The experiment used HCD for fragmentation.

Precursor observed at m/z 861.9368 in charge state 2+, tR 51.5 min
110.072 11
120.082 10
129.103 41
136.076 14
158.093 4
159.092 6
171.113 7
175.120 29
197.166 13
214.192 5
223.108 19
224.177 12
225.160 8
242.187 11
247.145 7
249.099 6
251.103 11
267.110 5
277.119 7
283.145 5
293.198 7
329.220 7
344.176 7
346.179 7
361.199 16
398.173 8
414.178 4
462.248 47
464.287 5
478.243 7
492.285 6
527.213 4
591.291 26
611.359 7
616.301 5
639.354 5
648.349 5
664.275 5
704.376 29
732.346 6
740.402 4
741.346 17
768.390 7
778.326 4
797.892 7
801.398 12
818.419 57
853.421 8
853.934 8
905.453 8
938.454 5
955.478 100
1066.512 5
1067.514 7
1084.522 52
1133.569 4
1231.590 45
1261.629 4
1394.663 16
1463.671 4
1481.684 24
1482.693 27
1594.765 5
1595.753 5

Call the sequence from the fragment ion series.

A precursor at m/z 861.9368 with charge 2+ means a neutral mass of 1721.859 Da.

The y series is read from the C-terminus and starts from water plus a proton (19.018):
y1 175.120: +156.102 = R
y2 361.199: +186.079 = W
y3 462.248: +101.049 = T
y4 591.291: +129.043 = E
y5 704.376: +113.085 = L/I
y6 818.419: +114.043 = N
y7 955.478: +137.059 = H
y8 1084.522: +129.044 = E
y9 1231.590: +147.068 = F
y10 1394.663: +163.073 = Y
y11 1481.684: +87.021 = S
y12 1594.765: +113.081 = L/I
Delta (MH+ - last y): 128.10 = K

b ladder from the N-terminus, baseline proton = 1.007:
b2 242.187: +241.180 = a gap that could be K + L/I
b3 329.220: +87.033 = S
b4 492.285: +163.065 = Y
b5 639.354: +147.069 = F
b6 768.390: +129.036 = E
b7 905.453: +137.063 = H
b? 1261.629: +356.176 = an unresolved gap
From the final b ion to the full peptide (MH+, water subtracted): 443.23 = an unresolved gap

Answer: the peptide is KLSYFEHNLETWR, with calculated mass 1721.853 Da. The mass differences alone cannot distinguish L from I.

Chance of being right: 99%
Peaks accounted for: imm. H = 110.072, imm. F = 120.082, imm. Y = 136.076, y1-NH3 = 158.093, imm. W = 159.092, y1 = 175.120, a2 = 214.192, int SY-CO = 223.108, b2-H2O = 224.177, b2-NH3 = 225.160, b2 = 242.187, int EH-H2O = 249.099, int SY = 251.103, int EH = 267.110, int FE = 277.119, b3 = 329.220, y2-NH3 = 344.176, y2 = 361.199, int SYF = 398.173, int FEH = 414.178, y3 = 462.248, a4 = 464.287, y7^2+ = 478.243, b4 = 492.285, int SYFE = 527.213, y4 = 591.291, a5 = 611.359, y9^2+ = 616.301, b5 = 639.354, y5 = 704.376, y11-H2O^2+ = 732.346, a6 = 740.402, y11^2+ = 741.346, b6 = 768.390, y12^2+ = 797.892, y6-NH3 = 801.398, y6 = 818.419, precursor-NH3^2+ = 853.421, b7 = 905.453, y7-NH3 = 938.454, y7 = 955.478, y8-H2O = 1066.512, y8-H2O M+1 = 1067.514, y8 = 1084.522, y9 = 1231.590, b10 = 1261.629, y10 = 1394.663, y11-H2O = 1463.671, y11 = 1481.684, y11 M+1 = 1482.693, y12 = 1594.765